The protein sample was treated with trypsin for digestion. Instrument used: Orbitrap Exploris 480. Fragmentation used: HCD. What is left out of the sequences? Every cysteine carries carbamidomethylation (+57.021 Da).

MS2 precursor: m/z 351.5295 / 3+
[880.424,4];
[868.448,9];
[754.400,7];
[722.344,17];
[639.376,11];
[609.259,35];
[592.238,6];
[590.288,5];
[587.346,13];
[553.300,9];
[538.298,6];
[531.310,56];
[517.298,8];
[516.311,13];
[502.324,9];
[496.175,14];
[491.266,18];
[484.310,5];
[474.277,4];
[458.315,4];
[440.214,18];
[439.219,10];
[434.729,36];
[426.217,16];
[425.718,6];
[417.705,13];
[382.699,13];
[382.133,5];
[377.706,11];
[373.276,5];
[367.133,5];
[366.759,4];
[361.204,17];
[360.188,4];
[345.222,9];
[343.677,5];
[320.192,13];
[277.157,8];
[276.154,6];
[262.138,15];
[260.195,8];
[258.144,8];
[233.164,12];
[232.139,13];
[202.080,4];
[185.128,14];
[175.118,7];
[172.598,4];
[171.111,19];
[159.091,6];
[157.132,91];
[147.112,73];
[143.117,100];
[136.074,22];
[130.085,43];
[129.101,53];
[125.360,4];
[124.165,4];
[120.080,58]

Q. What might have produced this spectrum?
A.
1. ALNDHELIK 0.99

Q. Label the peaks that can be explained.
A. [(157.13, "a2"), (147.11, "y1"), (129.10, "y1-H2O"), (130.09, "y1-NH3"), (434.73, "y7 2+"), (491.27, "y8 2+"), (426.22, "y7-NH3 2+"), (496.18, "int(NDHE)"), (185.13, "b2"), (320.19, "y5 2+"), (639.38, "y5"), (377.71, "y6 2+"), (868.45, "y7"), (502.32, "y4"), (260.20, "y2"), (754.40, "y6"), (425.72, "y7-H2O 2+"), (367.13, "int(NDH)"), (382.13, "int(DHE)"), (484.31, "y4-H2O"), (373.28, "y3")]

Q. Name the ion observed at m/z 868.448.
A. m/z: 868.448 | Ion: y7 | Description: the last 7 residues (NDHELIK), charge 1+

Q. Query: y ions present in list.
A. y1, y2, y3, y4, y5, y6, y7 and y8.

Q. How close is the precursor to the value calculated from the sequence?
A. Referenced to the computed m/z of 351.5293, the error is +0.4 ppm.